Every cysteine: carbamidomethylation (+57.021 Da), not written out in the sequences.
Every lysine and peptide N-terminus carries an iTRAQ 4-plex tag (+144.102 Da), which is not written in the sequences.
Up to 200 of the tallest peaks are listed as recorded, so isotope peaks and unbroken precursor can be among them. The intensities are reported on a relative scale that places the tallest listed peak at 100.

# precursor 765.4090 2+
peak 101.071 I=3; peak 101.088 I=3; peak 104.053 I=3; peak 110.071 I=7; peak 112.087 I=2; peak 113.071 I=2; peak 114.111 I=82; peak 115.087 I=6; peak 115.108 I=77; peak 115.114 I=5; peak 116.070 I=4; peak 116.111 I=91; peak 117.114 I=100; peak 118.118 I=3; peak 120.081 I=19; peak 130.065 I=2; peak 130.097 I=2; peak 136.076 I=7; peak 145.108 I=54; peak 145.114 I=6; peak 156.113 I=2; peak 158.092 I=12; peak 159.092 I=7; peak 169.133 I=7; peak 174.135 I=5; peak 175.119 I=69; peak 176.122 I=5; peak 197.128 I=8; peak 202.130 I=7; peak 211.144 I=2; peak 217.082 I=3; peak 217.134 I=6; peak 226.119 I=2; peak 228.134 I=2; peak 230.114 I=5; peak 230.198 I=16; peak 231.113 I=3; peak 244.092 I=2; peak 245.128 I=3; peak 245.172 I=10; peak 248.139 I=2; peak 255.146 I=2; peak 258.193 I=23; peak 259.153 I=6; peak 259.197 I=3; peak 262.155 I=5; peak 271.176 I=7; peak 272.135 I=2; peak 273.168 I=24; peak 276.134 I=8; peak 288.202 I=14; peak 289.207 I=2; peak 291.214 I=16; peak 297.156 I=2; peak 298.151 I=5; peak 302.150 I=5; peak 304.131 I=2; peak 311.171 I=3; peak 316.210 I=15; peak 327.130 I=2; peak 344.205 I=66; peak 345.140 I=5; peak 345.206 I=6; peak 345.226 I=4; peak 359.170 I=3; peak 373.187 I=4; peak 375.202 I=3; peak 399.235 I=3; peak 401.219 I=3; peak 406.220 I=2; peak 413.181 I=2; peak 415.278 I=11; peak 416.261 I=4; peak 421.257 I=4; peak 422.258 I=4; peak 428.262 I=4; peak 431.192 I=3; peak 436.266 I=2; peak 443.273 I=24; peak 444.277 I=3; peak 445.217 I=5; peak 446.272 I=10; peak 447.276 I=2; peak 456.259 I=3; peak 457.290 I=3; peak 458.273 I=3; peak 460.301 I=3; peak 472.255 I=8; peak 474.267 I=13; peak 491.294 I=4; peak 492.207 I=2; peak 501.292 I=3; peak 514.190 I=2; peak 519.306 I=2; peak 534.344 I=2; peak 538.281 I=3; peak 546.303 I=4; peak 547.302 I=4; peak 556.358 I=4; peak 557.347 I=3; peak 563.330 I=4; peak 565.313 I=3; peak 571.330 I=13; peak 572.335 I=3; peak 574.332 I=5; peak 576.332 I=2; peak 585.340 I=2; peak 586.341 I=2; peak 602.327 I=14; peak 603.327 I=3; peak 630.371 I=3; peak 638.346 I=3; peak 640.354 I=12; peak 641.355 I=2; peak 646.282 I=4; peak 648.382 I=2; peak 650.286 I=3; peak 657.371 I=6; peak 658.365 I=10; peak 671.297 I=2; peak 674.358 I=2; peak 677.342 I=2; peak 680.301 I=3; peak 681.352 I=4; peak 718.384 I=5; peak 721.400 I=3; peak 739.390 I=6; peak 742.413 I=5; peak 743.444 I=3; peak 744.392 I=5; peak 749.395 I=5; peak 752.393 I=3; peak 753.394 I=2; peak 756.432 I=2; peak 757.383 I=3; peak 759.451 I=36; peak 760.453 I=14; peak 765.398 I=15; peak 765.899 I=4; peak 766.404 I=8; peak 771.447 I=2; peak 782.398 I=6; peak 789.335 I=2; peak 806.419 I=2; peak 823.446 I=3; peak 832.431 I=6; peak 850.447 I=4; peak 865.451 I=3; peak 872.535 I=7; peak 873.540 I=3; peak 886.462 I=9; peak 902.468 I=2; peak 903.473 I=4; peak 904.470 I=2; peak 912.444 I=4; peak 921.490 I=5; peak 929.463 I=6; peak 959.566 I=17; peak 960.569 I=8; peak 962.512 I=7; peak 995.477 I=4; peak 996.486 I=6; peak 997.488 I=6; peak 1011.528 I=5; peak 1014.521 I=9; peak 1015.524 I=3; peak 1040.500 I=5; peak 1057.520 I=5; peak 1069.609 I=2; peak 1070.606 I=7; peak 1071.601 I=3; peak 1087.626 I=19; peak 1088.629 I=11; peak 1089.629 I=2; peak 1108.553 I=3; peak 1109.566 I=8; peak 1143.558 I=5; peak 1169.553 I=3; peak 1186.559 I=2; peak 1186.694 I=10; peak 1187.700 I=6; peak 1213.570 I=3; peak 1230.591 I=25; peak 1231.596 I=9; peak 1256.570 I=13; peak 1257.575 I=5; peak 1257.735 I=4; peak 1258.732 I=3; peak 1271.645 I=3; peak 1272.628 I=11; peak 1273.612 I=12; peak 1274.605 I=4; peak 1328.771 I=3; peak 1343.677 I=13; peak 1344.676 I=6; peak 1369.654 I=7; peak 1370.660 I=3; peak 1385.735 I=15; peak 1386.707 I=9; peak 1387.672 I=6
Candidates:
1) ISEQFTAMFRR 90%
Mods: only the fixed ones
Theoretical neutral mass: 1528.7942 Da
Matched intensity: 41%
Cleavages seen: 8 of 10
Observed mass: 1528.803 Da
Residues whose order the peaks leave open: M8-R10
Assigned peaks: 101.071 Imm-Q; 104.053 Imm-M; 112.087 Imm-R-NH3; 114.111 reporter; 115.108 reporter; 115.114 reporter; 116.111 reporter; 117.114 reporter; 118.118 reporter iso1; 120.081 Imm-F; 145.108 whole tag; 158.092 y1-NH3; 175.119 y1; 176.122 y1 iso1; 230.198 a1; 258.193 b1; 259.197 b1 iso1; 304.131 int(TAM); 327.130 int(SEQ-H2O); 345.140 int(SEQ); 345.226 b2; 446.272 a3; 447.276 a3 iso1; 456.259 b3-H2O; 474.267 b3; 492.207 int(SEQF); 574.332 a4; 602.327 b4; 603.327 b4 iso1; 721.400 a5; 749.395 b5; 832.431 b6-H2O; 850.447 b6; 903.473 b7-H2O; 904.470 b7-H2O iso1; 921.490 b7; 1272.628 y10

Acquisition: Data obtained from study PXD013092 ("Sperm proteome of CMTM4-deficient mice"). The sample is from Mus musculus. Pooled sperm proteins reduced with DTT, alkylated with iodoacetamide, trypsin digested overnight, iTRAQ labelled; analysed on a Q Exactive. Recorded for this sample: material: sperm; itraq mix: Cmtm4 knockout and wild type. Digested with trypsin. The mass spectrometer was Q Exactive.